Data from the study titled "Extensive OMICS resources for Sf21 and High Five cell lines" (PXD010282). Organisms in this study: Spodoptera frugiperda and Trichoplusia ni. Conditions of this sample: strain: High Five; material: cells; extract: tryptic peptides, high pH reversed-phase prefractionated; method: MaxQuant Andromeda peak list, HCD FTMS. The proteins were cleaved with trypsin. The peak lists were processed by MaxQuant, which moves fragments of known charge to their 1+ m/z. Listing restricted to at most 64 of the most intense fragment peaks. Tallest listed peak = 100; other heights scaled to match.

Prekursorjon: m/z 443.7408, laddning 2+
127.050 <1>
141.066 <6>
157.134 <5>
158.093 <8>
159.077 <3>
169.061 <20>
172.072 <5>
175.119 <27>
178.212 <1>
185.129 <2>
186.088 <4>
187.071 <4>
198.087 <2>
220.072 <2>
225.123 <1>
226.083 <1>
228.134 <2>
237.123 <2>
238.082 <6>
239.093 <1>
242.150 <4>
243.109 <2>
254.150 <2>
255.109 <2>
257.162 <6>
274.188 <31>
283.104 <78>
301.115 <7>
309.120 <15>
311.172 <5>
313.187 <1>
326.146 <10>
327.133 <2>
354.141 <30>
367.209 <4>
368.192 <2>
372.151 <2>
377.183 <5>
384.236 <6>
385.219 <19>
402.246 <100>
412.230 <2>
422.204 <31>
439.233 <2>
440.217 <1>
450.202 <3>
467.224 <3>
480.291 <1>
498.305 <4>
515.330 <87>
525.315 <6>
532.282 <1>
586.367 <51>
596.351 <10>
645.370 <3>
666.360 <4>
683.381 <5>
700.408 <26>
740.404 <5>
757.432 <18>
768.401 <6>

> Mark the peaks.
175.119	y1
274.188	y2
402.246	y3
515.330	y4
586.367	y5
700.408	y6
757.432	y7
187.071	b2
301.115	b3
372.151	b4
158.093	y1-NH3
257.162	y2-NH3
384.236	y3-H2O
385.219	y3-NH3
498.305	y4-NH3
683.381	y6-NH3
740.404	y7-NH3
169.061	b2-H2O
283.104	b3-H2O
354.141	b4-H2O
467.224	b5-H2O
159.077	a2
157.134	int(AL-CO)
172.072	int(GN)
185.129	int(AL)
186.088	int(NA)
228.134	int(QV)
242.150	int(LQ)
243.109	int(GNA)
313.187	int(ALQ)

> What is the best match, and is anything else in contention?
EGNALQVR
Reliability: high

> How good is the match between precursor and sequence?
The deviation from the calculated m/z of 443.7407 is +0.2 ppm.